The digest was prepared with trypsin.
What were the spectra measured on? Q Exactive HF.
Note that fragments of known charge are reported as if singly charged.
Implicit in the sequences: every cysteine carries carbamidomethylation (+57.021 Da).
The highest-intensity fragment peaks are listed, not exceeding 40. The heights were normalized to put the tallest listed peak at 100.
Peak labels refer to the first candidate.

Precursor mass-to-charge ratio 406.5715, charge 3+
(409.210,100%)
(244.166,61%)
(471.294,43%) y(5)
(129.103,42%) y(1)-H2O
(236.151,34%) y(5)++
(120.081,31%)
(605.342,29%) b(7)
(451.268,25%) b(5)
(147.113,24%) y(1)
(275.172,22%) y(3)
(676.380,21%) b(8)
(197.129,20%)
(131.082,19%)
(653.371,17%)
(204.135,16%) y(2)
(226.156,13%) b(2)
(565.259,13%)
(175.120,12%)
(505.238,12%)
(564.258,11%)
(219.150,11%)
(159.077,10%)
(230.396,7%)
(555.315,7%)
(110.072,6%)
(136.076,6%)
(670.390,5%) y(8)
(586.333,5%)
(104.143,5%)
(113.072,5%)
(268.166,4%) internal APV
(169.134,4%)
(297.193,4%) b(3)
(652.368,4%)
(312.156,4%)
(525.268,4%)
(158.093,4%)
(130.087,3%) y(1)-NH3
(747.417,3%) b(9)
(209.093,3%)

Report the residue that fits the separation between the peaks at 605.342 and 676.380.
The peaks are 71.038 apart, matching alanine (A) with residue mass 71.037.

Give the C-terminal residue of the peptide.
K (lysine).

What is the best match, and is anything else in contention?
KPAPGPGAAPVAGK
Confidence in the match: very strong

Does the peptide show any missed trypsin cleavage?
No site was missed.

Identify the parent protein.
U3 small nucleolar RNA-interacting protein 2 (Rrp9, Q91WM3), residues 12 to 25.